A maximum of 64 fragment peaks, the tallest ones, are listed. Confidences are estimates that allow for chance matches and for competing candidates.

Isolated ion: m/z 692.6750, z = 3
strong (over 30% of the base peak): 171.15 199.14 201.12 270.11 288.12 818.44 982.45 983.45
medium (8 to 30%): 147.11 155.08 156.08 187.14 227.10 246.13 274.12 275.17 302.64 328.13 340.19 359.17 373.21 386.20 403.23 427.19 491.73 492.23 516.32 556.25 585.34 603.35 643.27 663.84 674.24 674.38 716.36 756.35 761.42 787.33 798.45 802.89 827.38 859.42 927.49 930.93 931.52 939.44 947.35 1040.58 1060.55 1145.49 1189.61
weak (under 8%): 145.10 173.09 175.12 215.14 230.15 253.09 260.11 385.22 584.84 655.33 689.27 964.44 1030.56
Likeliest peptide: VVC[Carbamidomethyl]LYDHEEIGSASLQGAK
How sure: 0.99
Next best: none
Mods: carbamidomethylation on C3
Calculated mass: 2074.9994 Da
Matched intensity: 46%
Source protein: Aspartyl aminopeptidase (EmuJ_001083400, A0A068YIJ3)
Observed mass: 2075.003 Da
Assignments: 147.11 (y1), 171.15 (a2), 199.14 (b2), 201.12 (y2-NH3), 246.13 (internal C[Carbamidomethyl]L-CO), 253.09 (internal DH), 260.11 (internal VC[Carbamidomethyl]), 274.12 (internal C[Carbamidomethyl]L), 275.17 (y3), 359.17 (b3), 385.22 (y4-H2O), 386.20 (y4-NH3), 403.23 (y4), 516.32 (y5), 585.34 (y6-H2O), 603.35 (y6), 655.33 (y13-NH3^2), 663.84 (y13^2), 674.38 (y7), 761.42 (y8), 802.89 (y15^2), 818.44 (y9), 859.42 (y16^2), 930.93 (y17-NH3^2), 931.52 (y10), 939.44 (y17^2), 1145.49 (b9), 1189.61 (y12)
Looks chimeric with: ATDIPEISEVGDH (2+), giving 156.08 (y1), 173.09 (b2), 288.12 (b3), 328.13 (y3), 427.19 (y4), 643.27 (y6), 756.35 (y7), 982.45 (y9)

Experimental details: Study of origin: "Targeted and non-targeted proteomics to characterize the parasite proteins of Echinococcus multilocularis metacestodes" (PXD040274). The sample was obtained from Echinococcus multilocularis. Proteins were proteolysed with trypsin. The technique used to fragment the peptides was HCD.